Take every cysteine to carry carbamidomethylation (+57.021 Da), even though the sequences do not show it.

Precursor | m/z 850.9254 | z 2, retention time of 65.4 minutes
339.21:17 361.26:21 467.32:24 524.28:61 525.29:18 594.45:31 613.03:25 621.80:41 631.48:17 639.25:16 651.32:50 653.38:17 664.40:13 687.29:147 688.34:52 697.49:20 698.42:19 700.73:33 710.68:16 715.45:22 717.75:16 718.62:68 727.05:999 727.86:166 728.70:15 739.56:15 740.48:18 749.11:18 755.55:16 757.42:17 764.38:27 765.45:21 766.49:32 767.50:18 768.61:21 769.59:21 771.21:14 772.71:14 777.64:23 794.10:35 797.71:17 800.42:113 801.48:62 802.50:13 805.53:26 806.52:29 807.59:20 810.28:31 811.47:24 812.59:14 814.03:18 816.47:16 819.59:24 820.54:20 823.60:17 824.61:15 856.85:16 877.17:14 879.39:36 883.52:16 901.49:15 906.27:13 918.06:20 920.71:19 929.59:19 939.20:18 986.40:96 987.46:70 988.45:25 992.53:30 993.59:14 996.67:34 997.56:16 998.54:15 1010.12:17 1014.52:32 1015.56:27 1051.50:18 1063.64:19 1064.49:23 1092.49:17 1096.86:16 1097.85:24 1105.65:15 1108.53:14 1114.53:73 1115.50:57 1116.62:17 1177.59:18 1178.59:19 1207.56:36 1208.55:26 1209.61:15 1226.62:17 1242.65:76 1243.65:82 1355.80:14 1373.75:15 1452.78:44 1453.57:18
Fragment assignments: 727.05 is y11(2+) | 687.29 is y5 | 800.42 is y6 | 986.40 is y7 | 1242.65 is y9 | 1114.53 is y8 | 987.46 is y7 isotope | 801.48 is y6 isotope | 524.28 is y4 | 1115.50 is y8 isotope | 688.34 is y5 isotope | 1452.78 is y11 | 621.80 is y9(2+) | 996.67 is b8-H2O | 1014.52 is b8 | 715.45 is b6 | 361.26 is y3 | 525.29 is y4 isotope
Peptide: FTPIQQWLYYDAR
Chance of being right: 99%
Modifications: none; Molecular formula: C82H113N19O21; Error: +0.2 ppm; Bond coverage: 8 of 12; Source protein: Ubiquitin-activating enzyme e1 (TCDM_08968, V5BB41); Observed mass: 1699.836 Da

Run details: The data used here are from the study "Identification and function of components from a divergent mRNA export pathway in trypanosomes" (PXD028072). The sample is from Trypanosoma cruzi Dm28c. The sample: strain: Dm28c; genotype: wild type. Protein digestion was performed with trypsin. Instrument used: LTQ Orbitrap XL ETD. Fragment tolerance: 0.5 m/z.